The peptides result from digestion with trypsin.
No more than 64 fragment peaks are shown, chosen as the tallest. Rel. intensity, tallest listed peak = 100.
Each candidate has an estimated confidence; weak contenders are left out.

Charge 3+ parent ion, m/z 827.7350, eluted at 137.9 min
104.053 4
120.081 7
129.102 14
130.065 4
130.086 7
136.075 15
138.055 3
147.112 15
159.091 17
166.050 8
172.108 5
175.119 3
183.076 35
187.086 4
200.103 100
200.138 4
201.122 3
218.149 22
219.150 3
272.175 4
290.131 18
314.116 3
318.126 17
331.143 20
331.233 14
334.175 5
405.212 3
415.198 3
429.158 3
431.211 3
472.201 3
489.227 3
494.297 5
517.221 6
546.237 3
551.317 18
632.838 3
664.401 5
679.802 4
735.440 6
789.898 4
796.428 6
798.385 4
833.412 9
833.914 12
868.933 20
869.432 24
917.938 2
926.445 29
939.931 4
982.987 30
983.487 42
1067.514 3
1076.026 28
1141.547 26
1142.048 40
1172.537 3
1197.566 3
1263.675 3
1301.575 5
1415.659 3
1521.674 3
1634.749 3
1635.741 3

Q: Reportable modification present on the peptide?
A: Modifications to report: none.

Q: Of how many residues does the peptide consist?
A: The peptide is 21 residues long.

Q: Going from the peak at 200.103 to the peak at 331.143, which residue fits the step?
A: Gap 131.040: methionine (M), residue mass 131.040.

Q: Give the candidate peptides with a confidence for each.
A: AQMWLDASWENREEAIGYLAK (firm, 99%)

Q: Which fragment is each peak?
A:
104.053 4 [imm. M]
120.081 7 [unknown]
129.102 14 [y1-H2O]
130.065 4 [unknown]
130.086 7 [y1-NH3]
136.075 15 [imm. Y]
138.055 3 [unknown]
147.112 15 [y1]
159.091 17 [imm. W]
166.050 8 [unknown]
172.108 5 [a2]
175.119 3 [unknown]
183.076 35 [b2-NH3]
187.086 4 [unknown]
200.103 100 [b2]
200.138 4 [y2-H2O]
201.122 3 [y2-NH3]
218.149 22 [y2]
219.150 3 [unknown]
272.175 4 [unknown]
290.131 18 [int. MW-CO]
314.116 3 [b3-NH3]
318.126 17 [int. MW]
331.143 20 [b3]
331.233 14 [y3]
334.175 5 [int. IGY]
405.212 3 [int. AIGY]
415.198 3 [int. WLD]
429.158 3 [unknown]
431.211 3 [int. MWL]
472.201 3 [unknown]
489.227 3 [a4]
494.297 5 [y4]
517.221 6 [b4]
546.237 3 [int. MWLD]
551.317 18 [y5]
632.838 3 [unknown]
664.401 5 [y6]
679.802 4 [unknown]
735.440 6 [y7]
789.898 4 [y13²⁺]
796.428 6 [unknown]
798.385 4 [unknown]
833.412 9 [y14²⁺]
833.914 12 [y14²⁺+i]
868.933 20 [y15²⁺]
869.432 24 [y15²⁺+i]
917.938 2 [y16-NH3²⁺]
926.445 29 [y16²⁺]
939.931 4 [unknown]
982.987 30 [y17²⁺]
983.487 42 [y17²⁺+i]
1067.514 3 [y18-NH3²⁺]
1076.026 28 [y18²⁺]
1141.547 26 [y19²⁺]
1142.048 40 [y19²⁺+i]
1172.537 3 [unknown]
1197.566 3 [unknown]
1263.675 3 [y11]
1301.575 5 [unknown]
1415.659 3 [unknown]
1521.674 3 [unknown]
1634.749 3 [unknown]
1635.741 3 [unknown]

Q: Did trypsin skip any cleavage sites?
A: It contains 1, located after R12.

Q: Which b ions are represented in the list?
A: b2, b3 and b4.

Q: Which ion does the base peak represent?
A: m/z 200.103 = b2; the first 2 residues (AQ), charge 1+.